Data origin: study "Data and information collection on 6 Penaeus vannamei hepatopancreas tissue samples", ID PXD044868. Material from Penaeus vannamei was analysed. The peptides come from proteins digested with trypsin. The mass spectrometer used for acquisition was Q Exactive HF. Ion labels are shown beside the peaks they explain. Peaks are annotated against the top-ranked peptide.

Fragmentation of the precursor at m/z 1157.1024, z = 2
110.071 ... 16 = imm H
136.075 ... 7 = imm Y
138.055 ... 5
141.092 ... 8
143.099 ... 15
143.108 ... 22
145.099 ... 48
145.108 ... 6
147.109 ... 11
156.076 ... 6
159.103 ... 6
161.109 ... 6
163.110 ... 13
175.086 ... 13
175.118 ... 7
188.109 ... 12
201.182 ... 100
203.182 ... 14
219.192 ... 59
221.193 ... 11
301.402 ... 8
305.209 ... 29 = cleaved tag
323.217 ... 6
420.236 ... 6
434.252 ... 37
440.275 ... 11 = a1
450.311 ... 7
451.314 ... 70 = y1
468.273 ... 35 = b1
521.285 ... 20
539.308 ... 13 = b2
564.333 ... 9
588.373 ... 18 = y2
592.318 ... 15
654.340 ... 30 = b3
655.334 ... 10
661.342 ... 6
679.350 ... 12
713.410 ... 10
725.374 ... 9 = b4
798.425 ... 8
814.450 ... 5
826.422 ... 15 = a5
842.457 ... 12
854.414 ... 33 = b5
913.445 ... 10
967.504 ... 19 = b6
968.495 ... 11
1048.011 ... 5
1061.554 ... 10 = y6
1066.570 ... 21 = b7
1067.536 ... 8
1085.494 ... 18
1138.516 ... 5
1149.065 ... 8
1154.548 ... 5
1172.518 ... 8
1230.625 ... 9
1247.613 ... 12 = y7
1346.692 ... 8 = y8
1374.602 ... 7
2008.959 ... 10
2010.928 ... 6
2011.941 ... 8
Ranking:
#1 (+304.21)-YADAELVWSQEEHK(+304.21) (0.99)
Mass error: +0.2 ppm
Matched intensity: 35%
Bonds covered: 10 of 13
From protein: oxoglutarate dehydrogenase (succinyl-transferring) (C7M84_000101, A0A3R7MFH7)
Precursor neutral mass: 2312.190 Da